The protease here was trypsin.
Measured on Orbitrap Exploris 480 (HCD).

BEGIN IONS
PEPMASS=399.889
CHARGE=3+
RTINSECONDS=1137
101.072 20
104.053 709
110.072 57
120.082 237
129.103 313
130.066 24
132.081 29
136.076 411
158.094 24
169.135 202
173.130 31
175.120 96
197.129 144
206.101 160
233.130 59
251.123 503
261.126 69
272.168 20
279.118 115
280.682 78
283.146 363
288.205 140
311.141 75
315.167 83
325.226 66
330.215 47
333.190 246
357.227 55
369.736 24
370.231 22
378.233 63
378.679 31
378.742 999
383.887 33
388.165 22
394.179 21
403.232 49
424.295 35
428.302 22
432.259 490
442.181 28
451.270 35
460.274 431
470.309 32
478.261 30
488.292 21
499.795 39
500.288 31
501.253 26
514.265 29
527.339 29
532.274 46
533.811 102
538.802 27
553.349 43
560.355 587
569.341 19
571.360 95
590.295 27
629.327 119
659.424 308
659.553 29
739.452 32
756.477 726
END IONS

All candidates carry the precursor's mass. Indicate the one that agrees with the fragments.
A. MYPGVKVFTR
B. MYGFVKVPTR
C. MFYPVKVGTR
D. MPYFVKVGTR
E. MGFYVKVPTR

Answer: C
Looking at matched b and y ions, we get 2 for A, 2 for B, 13 for C, 8 for D and 2 for E.

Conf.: 99%
Assignments:
ion	m/z
Imm-M	104.053
Imm-F	120.082
Imm-Y	136.076
y(1)-17	158.094
internal-PV-28	169.135
y(1)	175.120
internal-PV	197.129
internal-YP-28	233.130
a(2)	251.123
internal-YP	261.126
y(5)-17^2+	272.168
b(2)	279.118
y(5)^2+	280.682
internal-FY-28	283.146
internal-FY	311.141
internal-PVK	325.226
y(6)^2+	330.215
y(3)	333.190
y(7)-18^2+	369.736
y(7)-17^2+	370.231
y(7)^2+	378.742
internal-PVKV	424.295
y(4)	432.259
b(3)	442.181
y(8)-18^2+	451.270
y(8)^2+	460.274
internal-YPVK	488.292
y(9)^2+	533.811
y(5)	560.355
y(6)	659.424
y(7)-17	739.452
y(7)	756.477